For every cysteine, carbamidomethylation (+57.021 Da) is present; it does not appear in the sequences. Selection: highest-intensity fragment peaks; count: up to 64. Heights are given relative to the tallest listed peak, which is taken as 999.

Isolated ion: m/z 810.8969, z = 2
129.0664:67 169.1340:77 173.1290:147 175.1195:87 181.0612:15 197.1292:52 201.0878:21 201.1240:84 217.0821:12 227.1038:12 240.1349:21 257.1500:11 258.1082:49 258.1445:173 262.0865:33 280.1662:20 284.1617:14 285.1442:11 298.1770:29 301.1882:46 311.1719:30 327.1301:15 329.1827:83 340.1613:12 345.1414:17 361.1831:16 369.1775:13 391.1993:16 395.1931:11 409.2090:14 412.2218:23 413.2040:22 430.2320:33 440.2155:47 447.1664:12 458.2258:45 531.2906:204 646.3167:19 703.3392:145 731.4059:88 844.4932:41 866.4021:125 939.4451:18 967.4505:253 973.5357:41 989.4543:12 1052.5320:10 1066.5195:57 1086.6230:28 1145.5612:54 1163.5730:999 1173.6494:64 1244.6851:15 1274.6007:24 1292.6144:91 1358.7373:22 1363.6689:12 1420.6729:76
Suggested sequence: SLGAEPVTYGDGLADR
Est. probability: 0.99
Modified residues: none
Chemical formula: C69H109N19O26
Precursor mass error: +0.1 ppm
Explained intensity: 84%
Cleavages seen: 12 of 15
Organism: Streptomyces rimosus
Measured neutral mass: 1619.779 Da
Residues the ladder does not order: S1-L2, G12-L13, A14-D15
Interpreted peaks: 175.1195 y(1) | 361.1831 y(3) | 531.2906 y(5) | 646.3167 y(6) | 703.3392 y(7) | 866.4021 y(8) | 967.4505 y(9) | 1066.5195 y(10) | 1163.5730 y(11) | 1292.6144 y(12) | 1420.6729 y(14) | 201.1240 b(2) | 258.1445 b(3) | 329.1827 b(4) | 458.2258 b(5) | 1145.5612 y(11)-18 | 1274.6007 y(12)-18 | 240.1349 b(3)-18 | 311.1719 b(4)-18 | 440.2155 b(5)-18 | 173.1290 a(2) | 301.1882 a(4) | 430.2320 a(5) | 129.0664 internal GA | 169.1340 internal PV-28 | 197.1292 internal PV | 201.0878 internal AE | 227.1038 internal EP | 258.1082 internal GAE | 280.1662 internal PVT-18 | 298.1770 internal PVT

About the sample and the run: The sample material stems from Streptomyces rimosus subsp. rimosus. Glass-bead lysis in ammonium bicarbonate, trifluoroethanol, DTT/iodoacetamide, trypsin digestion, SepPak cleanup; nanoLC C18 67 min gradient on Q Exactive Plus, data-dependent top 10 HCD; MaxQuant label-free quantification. Conditions of this sample: material: cells. Digestion was done with trypsin. Fragments with a clear isotope pattern were recalculated as singly charged ions.